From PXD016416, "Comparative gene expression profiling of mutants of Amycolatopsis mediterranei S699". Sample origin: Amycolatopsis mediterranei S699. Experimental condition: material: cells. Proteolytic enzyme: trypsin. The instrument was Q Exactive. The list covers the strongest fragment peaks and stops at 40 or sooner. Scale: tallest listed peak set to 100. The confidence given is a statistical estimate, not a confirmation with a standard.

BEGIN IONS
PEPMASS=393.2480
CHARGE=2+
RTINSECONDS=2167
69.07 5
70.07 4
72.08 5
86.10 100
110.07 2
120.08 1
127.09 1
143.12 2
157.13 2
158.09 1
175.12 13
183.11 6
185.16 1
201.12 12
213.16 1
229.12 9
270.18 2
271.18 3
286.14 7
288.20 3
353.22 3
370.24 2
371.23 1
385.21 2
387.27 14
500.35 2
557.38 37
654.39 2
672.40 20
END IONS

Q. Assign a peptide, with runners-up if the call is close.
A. IDGIVIR
ID confidence: 99%

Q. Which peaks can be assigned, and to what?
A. 72.08 immonium V, 86.10 immonium L/I, 158.09 y1-NH3, 175.12 y1, 185.16 int. IV-CO, 201.12 a2, 213.16 int. IV, 229.12 b2, 270.18 int. GIV, 271.18 y2-NH3, 286.14 b3, 288.20 y2, 370.24 y3-NH3, 385.21 int. DGIV, 387.27 y3, 500.35 y4, 557.38 y5, 654.39 y6-H2O, 672.40 y6

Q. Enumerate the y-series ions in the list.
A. y1, y2, y3, y4, y5 and y6.